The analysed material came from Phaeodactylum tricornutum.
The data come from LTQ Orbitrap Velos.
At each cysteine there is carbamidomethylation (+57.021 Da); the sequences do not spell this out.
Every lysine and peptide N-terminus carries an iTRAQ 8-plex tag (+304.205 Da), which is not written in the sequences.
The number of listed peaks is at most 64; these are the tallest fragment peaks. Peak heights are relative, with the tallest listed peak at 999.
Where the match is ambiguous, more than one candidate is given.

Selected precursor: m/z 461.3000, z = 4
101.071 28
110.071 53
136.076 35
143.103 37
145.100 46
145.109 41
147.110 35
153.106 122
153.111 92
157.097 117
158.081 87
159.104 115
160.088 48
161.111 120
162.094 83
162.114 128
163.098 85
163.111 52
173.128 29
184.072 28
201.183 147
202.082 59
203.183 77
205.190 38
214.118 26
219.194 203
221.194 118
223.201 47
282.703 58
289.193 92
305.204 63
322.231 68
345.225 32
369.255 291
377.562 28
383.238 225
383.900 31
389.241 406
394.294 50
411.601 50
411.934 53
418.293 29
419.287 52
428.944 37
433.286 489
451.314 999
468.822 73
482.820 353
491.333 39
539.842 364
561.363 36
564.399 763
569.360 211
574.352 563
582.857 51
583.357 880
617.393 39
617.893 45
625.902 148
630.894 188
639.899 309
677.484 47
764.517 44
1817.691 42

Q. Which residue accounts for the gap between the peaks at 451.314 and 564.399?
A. The step is 113.085; leucine or isoleucine (L/I) has residue mass 113.084 and matches it.

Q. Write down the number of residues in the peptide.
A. Number of residues: 8.

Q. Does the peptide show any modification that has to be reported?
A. None.

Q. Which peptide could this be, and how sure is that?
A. KQVNSLIK (prob. 0.99)

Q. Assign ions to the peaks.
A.
* 101.071 = Q immonium
* 184.072 = internal NS-H2O
* 202.082 = internal NS
* 214.118 = internal VN
* 282.703 = y2 2+
* 369.255 = b1 2+
* 433.286 = b2 2+
* 451.314 = y1
* 482.820 = b3 2+
* 539.842 = b4 2+
* 564.399 = y2
* 574.352 = b5-H2O 2+
* 583.357 = b5 2+
* 630.894 = b6-H2O 2+
* 639.899 = b6 2+
* 677.484 = y3
* 764.517 = y4

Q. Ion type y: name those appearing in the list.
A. y1, y2, y3 and y4.

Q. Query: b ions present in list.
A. b1, b2, b3, b4, b5 and b6.